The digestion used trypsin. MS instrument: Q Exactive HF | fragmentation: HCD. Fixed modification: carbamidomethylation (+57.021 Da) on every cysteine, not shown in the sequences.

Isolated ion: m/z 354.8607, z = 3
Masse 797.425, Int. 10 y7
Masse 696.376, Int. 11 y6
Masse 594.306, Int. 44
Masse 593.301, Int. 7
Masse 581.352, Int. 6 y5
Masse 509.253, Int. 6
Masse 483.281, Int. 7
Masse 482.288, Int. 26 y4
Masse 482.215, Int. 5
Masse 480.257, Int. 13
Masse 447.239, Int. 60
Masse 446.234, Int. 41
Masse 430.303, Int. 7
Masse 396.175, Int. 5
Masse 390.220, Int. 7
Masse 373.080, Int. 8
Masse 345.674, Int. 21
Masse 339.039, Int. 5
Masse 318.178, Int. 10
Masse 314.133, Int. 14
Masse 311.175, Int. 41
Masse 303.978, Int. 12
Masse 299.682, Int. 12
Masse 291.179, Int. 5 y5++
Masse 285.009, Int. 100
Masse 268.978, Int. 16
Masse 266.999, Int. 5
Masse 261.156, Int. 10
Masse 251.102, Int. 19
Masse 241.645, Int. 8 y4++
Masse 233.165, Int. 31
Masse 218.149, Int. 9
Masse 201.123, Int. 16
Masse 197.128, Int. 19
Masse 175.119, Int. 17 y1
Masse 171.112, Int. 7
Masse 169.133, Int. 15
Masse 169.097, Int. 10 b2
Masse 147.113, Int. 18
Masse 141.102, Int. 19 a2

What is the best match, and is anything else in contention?
PAPTDVGLHR
Probability correct: 0.99

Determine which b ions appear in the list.
b2.

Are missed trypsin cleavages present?
Missed sites: 0.

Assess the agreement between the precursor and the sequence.
The error is -1.4 ppm, given a calculated m/z of 354.8612.

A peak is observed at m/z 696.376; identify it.
What appears at m/z 696.376 is y6, namely the last 6 residues (DVGLHR), charge 1+.